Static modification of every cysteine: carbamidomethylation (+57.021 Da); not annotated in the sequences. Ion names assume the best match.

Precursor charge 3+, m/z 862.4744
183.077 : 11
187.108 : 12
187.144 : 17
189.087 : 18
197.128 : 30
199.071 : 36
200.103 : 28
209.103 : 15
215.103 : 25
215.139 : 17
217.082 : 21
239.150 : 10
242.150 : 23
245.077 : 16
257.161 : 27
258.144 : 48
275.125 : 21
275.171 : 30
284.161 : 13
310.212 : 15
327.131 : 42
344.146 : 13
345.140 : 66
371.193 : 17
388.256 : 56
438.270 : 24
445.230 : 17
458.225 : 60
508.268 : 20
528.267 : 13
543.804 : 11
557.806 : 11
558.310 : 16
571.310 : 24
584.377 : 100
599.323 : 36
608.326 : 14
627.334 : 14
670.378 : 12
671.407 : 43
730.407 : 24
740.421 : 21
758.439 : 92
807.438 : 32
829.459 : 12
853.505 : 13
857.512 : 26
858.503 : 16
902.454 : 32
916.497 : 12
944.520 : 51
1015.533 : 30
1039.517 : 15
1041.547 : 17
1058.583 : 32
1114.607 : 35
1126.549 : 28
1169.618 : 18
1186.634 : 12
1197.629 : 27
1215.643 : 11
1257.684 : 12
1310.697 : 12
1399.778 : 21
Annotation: 187.108 [int(SV)], 187.144 [int(TL-CO)], 189.087 [a2], 197.128 [int(PV)], 199.071 [b2-H2O], 200.103 [int(AQ)], 209.103 [int(HA)], 215.139 [int(TL)], 217.082 [b2], 242.150 [int(QL)], 257.161 [y2-H2O], 258.144 [y2-NH3], 275.125 [int(HH)], 275.171 [y2], 284.161 [int(SPV)], 310.212 [int(PVL)], 327.131 [b3-H2O], 345.140 [b3], 371.193 [int(VSSP)], 388.256 [y3], 438.270 [int(PVLQ)], 445.230 [int(VHHA)], 458.225 [b4], 508.268 [b9(2+)], 557.806 [b10(2+)], 571.310 [b5], 584.377 [y5], 599.323 [b11-H2O(2+)], 608.326 [b11(2+)], 670.378 [b6], 671.407 [y6], 740.421 [y7-H2O], 758.439 [y7], 807.438 [b7], 857.512 [y8], 1015.533 [b9], 1041.547 [y10-NH3], 1058.583 [y10], 1114.607 [b10], 1169.618 [y11-NH3], 1186.634 [y11], 1197.629 [b11-H2O], 1215.643 [b11], 1257.684 [y12], 1399.778 [b13]
Proposed peptide: DTQLLVHHAVTLAQNSVSSPVLQK (prob. 99%)
Elemental formula: C113H189N33O36; Precursor error: +1.6 ppm; Cleavages seen: 18 of 23; Species: Leishmania mexicana; Measured neutral mass: 2584.401 Da; Order not fixed by the main ion series: D1-T2, H8-A9, N15-S16, P20-V21, Q23-K24

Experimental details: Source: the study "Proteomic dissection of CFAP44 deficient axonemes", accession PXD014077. Sampled organism(s): Leishmania mexicana MHOM/GT/2001/U1103. The study asks how loss of the axonemal protein CFAP44 changes the protein composition of the Leishmania mexicana flagellar axoneme. Flagellar skeletons were purified from CFAP44 knockout promastigotes and the parental Cas9 T7 line and compared by label-free quantitative proteomics. The sample: strain: MHOM/GT/2001/U1103 Cas9 T7; material: flagellar skeletons (axonemes) of promastigotes; genotype: parental (Cas9 T7); extract: detergent- and salt-insoluble flagellar skeleton fraction. Enzymatic digestion was performed using trypsin. Data were collected with HCD fragmentation on Q Exactive.